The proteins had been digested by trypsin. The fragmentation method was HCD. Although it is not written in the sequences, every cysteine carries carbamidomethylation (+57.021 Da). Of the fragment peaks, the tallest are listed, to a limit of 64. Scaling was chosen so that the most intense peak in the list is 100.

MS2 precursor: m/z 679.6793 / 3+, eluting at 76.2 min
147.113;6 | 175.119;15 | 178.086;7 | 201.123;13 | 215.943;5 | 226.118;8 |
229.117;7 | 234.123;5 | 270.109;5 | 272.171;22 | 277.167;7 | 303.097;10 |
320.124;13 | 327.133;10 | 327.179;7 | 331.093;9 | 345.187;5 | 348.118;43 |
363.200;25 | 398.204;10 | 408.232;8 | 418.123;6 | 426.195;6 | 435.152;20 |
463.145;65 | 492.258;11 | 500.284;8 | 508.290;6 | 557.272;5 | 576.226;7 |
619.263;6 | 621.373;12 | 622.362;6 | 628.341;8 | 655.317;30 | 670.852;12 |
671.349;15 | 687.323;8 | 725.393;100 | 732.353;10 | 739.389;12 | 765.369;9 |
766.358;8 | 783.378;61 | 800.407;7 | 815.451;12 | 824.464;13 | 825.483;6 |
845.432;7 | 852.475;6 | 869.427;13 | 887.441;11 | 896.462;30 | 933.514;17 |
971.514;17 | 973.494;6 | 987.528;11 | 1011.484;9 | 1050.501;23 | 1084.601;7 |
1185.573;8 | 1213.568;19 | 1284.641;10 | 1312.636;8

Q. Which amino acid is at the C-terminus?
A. Arginine (R).

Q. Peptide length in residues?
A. Residue count: 17.

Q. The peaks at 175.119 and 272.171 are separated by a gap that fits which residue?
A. Observed difference: 97.052. Matching residue: proline (P). Residue mass: 97.053.

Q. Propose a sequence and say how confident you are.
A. ARECGLLSYYVPQVEPR (high, 99%)

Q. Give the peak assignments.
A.
  725.39 y6
  783.38 b7-17
  363.20 y6^2
  1050.50 b9
  272.17 y2
  1213.57 b10
  175.12 y1
  869.43 b8-18
  824.46 y7
  987.53 y8
  887.44 b8
  1284.64 a11
  1185.57 a10
  628.34 y5
  1312.64 b11
  687.32 b6
  500.28 y4
  800.41 b7

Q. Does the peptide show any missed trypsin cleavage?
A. Yes, 1: after R2.

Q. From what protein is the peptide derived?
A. Small ribosomal subunit protein mS40 (Mrps18b, Q99N84), residues 155 to 171.

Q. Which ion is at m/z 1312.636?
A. m/z 1312.636: b11, the first 11 residues (ARECGLLSYYV), charge 1+.

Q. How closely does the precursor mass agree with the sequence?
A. From the calculated m/z, 679.6789, an error of +0.6 ppm follows.